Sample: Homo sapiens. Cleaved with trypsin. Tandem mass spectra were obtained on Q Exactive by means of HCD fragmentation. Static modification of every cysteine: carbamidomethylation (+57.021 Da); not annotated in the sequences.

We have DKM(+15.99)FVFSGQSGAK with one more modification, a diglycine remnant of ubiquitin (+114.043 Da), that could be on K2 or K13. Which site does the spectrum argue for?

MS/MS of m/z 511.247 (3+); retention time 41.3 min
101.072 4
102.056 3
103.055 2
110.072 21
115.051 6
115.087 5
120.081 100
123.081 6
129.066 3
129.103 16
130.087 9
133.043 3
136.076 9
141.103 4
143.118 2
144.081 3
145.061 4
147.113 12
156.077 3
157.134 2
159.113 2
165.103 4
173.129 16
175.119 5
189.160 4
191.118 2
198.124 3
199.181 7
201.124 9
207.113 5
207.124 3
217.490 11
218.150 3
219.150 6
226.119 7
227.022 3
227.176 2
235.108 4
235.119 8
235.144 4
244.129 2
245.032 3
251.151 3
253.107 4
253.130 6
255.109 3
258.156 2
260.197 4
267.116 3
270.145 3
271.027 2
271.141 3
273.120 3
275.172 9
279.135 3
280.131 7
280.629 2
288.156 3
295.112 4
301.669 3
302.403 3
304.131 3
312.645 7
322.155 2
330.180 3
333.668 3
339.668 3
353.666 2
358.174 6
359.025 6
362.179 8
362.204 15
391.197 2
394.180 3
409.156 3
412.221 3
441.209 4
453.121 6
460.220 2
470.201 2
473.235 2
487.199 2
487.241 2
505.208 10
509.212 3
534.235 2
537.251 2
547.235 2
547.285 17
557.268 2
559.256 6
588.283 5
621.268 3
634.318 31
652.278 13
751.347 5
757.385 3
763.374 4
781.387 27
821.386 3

The site is K2, that is, DK(+114.04)M(+15.99)FVFSGQSGAK. For y(6) at 547.285, y(7) at 634.318 and y(8) at 781.387, K2 gives a match and placement on K13 gives none.

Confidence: almost certain, 99%
Peak annotations:
* 101.072 = immonium Q
* 120.081 = immonium F
* 129.066 = internal GA
* 129.103 = y(1)-18
* 130.087 = y(1)-17
* 145.061 = internal SG
* 147.113 = y(1)
* 201.124 = y(2)-17
* 207.113 = internal FS-28
* 218.150 = y(2)
* 235.108 = internal FS
* 253.107 = b(3)^2
* 255.109 = internal SGQ-18
* 267.116 = internal M(+15.99)F-28
* 273.120 = internal SGQ
* 275.172 = y(3)
* 295.112 = internal M(+15.99)F
* 330.180 = a(2)
* 358.174 = b(2)
* 362.204 = y(4)
* 391.197 = y(8)^2
* 394.180 = internal M(+15.99)FV
* 441.209 = b(3)-64
* 473.235 = y(5)-17
* 487.199 = b(3)-18
* 505.208 = b(3)
* 537.251 = internal K(+114.04)M(+15.99)F
* 547.285 = y(6)
* 588.283 = b(4)-64
* 634.318 = y(7)
* 652.278 = b(4)
* 751.347 = b(5)
* 763.374 = y(8)-18
* 781.387 = y(8)